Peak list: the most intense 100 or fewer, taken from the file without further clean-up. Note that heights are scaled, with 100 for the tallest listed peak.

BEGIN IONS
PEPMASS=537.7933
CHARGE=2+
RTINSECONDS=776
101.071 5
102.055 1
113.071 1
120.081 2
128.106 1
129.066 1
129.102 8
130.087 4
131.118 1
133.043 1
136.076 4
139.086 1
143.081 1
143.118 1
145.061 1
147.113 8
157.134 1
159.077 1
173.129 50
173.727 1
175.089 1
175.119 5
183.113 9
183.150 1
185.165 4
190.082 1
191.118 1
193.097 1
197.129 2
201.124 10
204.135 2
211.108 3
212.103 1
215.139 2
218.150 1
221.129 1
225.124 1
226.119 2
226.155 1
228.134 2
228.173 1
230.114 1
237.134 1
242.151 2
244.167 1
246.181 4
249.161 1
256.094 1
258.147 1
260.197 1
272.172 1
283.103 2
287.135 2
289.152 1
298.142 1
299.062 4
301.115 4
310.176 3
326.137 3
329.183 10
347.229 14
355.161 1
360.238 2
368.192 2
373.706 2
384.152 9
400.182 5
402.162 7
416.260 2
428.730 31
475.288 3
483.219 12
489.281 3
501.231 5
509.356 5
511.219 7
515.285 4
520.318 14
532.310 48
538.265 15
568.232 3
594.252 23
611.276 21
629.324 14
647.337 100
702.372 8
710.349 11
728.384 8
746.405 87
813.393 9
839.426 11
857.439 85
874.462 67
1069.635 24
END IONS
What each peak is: y1 = 147.113, y2 = 246.181, y3 = 347.229, y4 = 475.288, y5 = 532.310, y6 = 647.337, y7 = 746.405, y7²⁺ = 373.706, y8 = 874.462, b2 = 201.124, b3 = 329.183, y1-H2O = 129.102, y1-NH3 = 130.087, y2-H2O = 228.173, y5-NH3 = 515.285, y5-NH3²⁺ = 258.147, y6-H2O = 629.324, y8-NH3 = 857.439, y8-H2O²⁺ = 428.730, b2-H2O = 183.113, b7-H2O = 710.349, a2 = 173.129, QT-H2O internal = 212.103, QV internal = 228.134, QT internal = 230.114, IQ internal = 242.151, GQT internal = 287.135, DGQ internal = 301.115, QVDG internal = 400.182, DGQT internal = 402.162, imm Q = 101.071
Peptide matches: {"SIQVDGQTVK": "almost certain"}
PTMs: none; Precursor mass error: +0.3 ppm; Explained intensity: 71%; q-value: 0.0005; Protein match: Uncharacterized protein (PPAR00522_LOCUS6464, A0A7S0YH17); Observed mass: 1073.572 Da; Residues the ladder does not order: S1-I2

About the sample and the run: The sample was prepared from Polytomella sp. SAG 198.80. The sample was digested using trypsin. For these measurements the instrument was Q Exactive HF.